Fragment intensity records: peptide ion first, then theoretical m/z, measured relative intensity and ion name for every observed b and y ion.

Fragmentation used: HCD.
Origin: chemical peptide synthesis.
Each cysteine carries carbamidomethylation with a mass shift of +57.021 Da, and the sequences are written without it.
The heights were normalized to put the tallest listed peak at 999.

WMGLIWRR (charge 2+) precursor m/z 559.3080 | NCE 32
175.119, 999 y1
318.127, 161 b2
375.149, 228 b3
400.748, 249 y6^2
466.268, 410 y7^2
517.299, 134 y3
630.383, 99 y4
800.489, 486 y6
931.529, 233 y7
943.497, 228 b7

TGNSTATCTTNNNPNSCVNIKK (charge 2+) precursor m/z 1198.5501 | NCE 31
147.113, 91 y1
273.119, 183 b3
275.208, 367 y2
360.151, 141 b4
461.199, 103 b5
502.335, 367 y4
532.236, 110 b6
601.403, 175 y5
633.284, 99 b7
761.434, 179 y6
848.466, 211 y7
882.412, 91 y15^2
932.936, 95 y16^2
962.509, 100 y8
1018.978, 97 y18^2
1059.562, 999 y9
1062.494, 105 y19^2
1173.604, 285 y10
1287.647, 225 y11
1401.690, 344 y12
1502.738, 225 y13
1603.786, 158 y14
1763.816, 200 y15

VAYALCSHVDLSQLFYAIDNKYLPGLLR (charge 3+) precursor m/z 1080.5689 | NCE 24
175.119, 657 y1
334.176, 206 b3
405.213, 321 b4
518.297, 326 b5
537.327, 517 y9^2
555.361, 999 y5
594.840, 139 y10^2
615.303, 206 b11^2
651.382, 269 y11^2
668.445, 410 y6
686.901, 141 y12^2
722.848, 183 b13^2
768.433, 250 y13^2
779.390, 328 b14^2
831.509, 598 y7
841.967, 135 y14^2
852.924, 138 b15^2
902.419, 258 b8
934.456, 174 b16^2
1001.487, 340 b9
1006.054, 175 y17^2
1062.596, 461 y18^2
1073.647, 223 y9
1120.110, 416 y19^2
1169.644, 428 y20^2
1238.173, 240 y21^2
1281.689, 580 y22^2
1286.631, 206 b22^2
1301.758, 195 y11
1343.173, 204 b23^2
1361.705, 442 y23^2
1372.795, 178 y12

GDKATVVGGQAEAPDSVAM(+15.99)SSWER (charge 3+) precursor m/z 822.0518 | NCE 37
173.056, 24 b2
175.119, 821 y1
301.151, 176 b3
304.162, 210 y2
364.701, 36 b8^2
372.188, 456 b4
406.174, 33 y6^2
457.241, 54 b10^2
473.235, 377 b5
490.241, 245 y3
492.759, 73 b11^2
572.304, 639 b6
577.273, 458 y4
640.782, 188 y11^2
664.305, 999 y5
671.372, 550 b7
676.301, 42 y12^2
728.394, 158 b8
785.415, 138 b9
811.340, 423 y6
882.377, 968 y7
913.474, 265 b10
981.446, 156 y8
984.511, 143 b11
996.460, 47 y19^2
1068.478, 373 y9
1113.553, 128 b12
1183.505, 212 y10
1280.558, 542 y11
1351.595, 91 y12